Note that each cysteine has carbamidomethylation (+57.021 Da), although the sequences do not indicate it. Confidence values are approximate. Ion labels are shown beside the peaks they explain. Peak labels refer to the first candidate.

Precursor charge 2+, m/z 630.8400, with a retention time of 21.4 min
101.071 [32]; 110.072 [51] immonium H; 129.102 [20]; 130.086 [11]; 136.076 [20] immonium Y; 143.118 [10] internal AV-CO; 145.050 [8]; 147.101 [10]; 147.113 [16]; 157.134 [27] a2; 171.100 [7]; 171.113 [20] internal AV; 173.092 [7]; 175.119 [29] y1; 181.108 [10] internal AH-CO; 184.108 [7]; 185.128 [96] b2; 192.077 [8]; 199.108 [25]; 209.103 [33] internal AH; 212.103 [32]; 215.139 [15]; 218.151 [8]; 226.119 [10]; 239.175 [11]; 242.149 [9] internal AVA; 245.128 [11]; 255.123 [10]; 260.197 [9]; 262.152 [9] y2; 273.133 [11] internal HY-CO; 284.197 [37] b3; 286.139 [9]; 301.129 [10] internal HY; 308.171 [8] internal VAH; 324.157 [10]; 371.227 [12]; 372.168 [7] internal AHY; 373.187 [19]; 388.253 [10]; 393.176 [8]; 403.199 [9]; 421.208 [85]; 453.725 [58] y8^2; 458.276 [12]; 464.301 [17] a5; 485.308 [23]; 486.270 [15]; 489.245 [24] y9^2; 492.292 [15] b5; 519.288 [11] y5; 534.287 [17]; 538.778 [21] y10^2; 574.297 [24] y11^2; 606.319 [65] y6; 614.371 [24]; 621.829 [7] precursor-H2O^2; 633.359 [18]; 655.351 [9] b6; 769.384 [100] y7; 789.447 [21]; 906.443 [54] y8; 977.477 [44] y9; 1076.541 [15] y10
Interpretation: IAVAHYSTGVSR (prob. 99%)
Mods: none | Chemical formula: C55H89N17O17 | Calculated mass: 1259.6622 Da | Mass error: +2.5 ppm | Intensity explained: 61% | From protein: Flagellar associated protein (CHLRE_05g245701v5, A0A2K3DS96) | Location: 82-93 | Organism: Chlamydomonas reinhardtii | Measured neutral mass: 1259.665 Da | Specificity: one end was not made by the enzyme | Residues the ladder does not order: T8-V10

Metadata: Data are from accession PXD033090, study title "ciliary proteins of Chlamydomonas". The sample analysed here came from Chlamydomonas reinhardtii. enzyme=trypsin. The mass spectrometer used was Q Exactive HF, with HCD as the fragmentation method.